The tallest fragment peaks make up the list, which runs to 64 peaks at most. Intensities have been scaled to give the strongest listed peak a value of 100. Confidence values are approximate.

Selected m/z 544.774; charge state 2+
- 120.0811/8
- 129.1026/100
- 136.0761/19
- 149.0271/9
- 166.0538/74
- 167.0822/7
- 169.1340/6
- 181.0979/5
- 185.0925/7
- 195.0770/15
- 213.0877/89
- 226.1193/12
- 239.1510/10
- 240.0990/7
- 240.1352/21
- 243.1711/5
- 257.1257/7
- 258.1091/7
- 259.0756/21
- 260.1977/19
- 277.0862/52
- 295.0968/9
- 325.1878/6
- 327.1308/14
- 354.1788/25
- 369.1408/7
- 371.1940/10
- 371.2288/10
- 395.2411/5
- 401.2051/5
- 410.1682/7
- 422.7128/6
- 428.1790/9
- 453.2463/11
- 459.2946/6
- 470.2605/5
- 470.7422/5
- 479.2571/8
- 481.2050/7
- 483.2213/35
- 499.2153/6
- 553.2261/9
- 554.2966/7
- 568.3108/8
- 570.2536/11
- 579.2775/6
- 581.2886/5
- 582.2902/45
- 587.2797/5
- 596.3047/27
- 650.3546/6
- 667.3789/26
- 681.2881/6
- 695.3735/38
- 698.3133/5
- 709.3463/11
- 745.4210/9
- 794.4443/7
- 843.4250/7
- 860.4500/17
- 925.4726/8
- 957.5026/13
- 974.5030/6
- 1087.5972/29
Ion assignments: y2 at 260.20, y4 at 459.29, y7 at 745.42, y8 at 860.45, y9 at 957.50, y9 2+ at 479.26, y2-NH3 at 243.17, y3-NH3 at 371.23, y8-NH3 at 843.43, y9-NH3 2+ at 470.74
Matches:
1. MPDNTAAQKL - 90%
Modified residues: none
Share of listed intensity explained: 10%
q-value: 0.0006
Observed mass: 1087.533 Da

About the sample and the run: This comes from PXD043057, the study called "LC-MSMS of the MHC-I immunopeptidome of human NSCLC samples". Sample origin: Homo sapiens. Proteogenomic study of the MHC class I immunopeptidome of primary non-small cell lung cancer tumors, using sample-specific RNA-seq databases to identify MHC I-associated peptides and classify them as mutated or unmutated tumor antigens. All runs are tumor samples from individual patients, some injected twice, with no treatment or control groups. There was no protease digestion in this experiment. Run on orbitrap.